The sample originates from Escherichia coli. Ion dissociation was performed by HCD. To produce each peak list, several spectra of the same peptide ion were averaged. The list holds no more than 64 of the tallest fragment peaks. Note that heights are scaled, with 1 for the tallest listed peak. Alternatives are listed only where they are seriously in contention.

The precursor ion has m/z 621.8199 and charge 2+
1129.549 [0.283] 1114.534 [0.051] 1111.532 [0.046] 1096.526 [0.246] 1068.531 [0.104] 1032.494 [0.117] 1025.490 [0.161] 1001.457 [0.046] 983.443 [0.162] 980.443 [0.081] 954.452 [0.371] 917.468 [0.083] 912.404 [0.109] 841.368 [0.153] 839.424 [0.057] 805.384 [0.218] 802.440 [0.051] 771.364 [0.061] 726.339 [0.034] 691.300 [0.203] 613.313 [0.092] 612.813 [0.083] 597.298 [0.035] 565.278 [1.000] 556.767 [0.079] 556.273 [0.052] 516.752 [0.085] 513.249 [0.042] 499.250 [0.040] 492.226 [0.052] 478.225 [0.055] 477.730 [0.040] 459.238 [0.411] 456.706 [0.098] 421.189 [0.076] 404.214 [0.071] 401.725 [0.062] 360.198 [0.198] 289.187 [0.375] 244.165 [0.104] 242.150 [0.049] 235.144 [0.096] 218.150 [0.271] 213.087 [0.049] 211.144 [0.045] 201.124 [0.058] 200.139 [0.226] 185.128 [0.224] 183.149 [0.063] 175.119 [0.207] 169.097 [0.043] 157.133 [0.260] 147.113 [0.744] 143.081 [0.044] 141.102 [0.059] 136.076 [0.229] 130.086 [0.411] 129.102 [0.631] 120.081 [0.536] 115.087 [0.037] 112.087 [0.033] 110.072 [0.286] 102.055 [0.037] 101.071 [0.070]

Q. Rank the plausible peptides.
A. {"IPDDRIEDAAK": 0.99}

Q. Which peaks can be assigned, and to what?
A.
147.113	y1
218.150	y2
289.187	y3
404.214	y4
802.440	y7
401.725	y7^2
917.468	y8
459.238	y8^2
1032.494	y9
516.752	y9^2
1129.549	y10
565.278	y10^2
211.144	b2
597.298	b5
839.424	b7
954.452	b8
477.730	b8^2
1025.490	b9
513.249	b9^2
1096.526	b10
129.102	y1-H2O
130.086	y1-NH3
200.139	y2-H2O
201.124	y2-NH3
1111.532	y10-H2O
556.273	y10-H2O^2
556.767	y10-NH3^2
183.149	a2
1068.531	a10
612.813	p-H2O^2
613.313	p-NH3^2
115.087	int AA-CO
143.081	int AA
213.087	int PD
726.339	int PDDRIE
102.055	imm(E)
112.087	imm(R-NH3)

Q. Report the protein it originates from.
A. Thioredoxin 2 (trxC, P0AGG4), residues 14 to 24.

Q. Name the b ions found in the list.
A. b2, b5, b7, b8, b9 and b10.

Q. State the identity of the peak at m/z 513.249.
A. Peak at m/z 513.249, assigned b9^2: the first 9 residues (IPDDRIEDA), charge 2+.

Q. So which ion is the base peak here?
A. Assignment for m/z 565.278: y10^2, i.e. the last 10 residues (PDDRIEDAAK), charge 2+.